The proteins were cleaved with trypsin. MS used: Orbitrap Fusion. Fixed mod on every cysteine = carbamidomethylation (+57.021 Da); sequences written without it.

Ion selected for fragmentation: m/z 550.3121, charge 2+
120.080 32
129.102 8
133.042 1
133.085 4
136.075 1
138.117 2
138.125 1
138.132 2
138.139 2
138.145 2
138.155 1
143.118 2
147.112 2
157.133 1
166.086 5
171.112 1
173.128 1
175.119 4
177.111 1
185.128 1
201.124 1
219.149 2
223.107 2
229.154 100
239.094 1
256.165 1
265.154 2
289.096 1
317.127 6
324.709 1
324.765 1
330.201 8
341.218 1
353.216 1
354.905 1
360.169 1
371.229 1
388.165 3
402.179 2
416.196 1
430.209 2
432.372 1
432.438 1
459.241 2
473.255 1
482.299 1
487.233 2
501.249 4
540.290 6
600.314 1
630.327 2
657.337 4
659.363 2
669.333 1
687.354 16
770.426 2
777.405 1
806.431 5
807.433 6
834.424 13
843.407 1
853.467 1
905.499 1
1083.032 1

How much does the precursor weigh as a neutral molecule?
The expression (m/z − 1.00728) × 2 evaluates to 1098.610 Da.

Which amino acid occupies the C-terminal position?
It is leucine or isoleucine (L/I).

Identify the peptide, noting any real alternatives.
LACGVVGLTPL
Certainty: almost certain, 99%

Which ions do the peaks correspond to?
- immonium C(cam), 133.042
- internal GL-CO, 143.118
- a2+, 157.133
- internal GL, 171.112
- b2+, 185.128
- y2+, 229.154
- internal GVV, 256.165
- internal ACG, 289.096
- internal CGV, 317.127
- y3+, 330.201
- internal VGLT, 371.229
- internal ACGV, 388.165
- b4+, 402.179
- internal CGVV, 416.196
- a5+, 473.255
- y5-H2O+, 482.299
- b5+, 501.249
- b6+, 600.314
- b7+, 657.337
- b8+, 770.426

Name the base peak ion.
m/z 229.154 is due to y2+, that is, the last 2 residues (PL), charge 1+.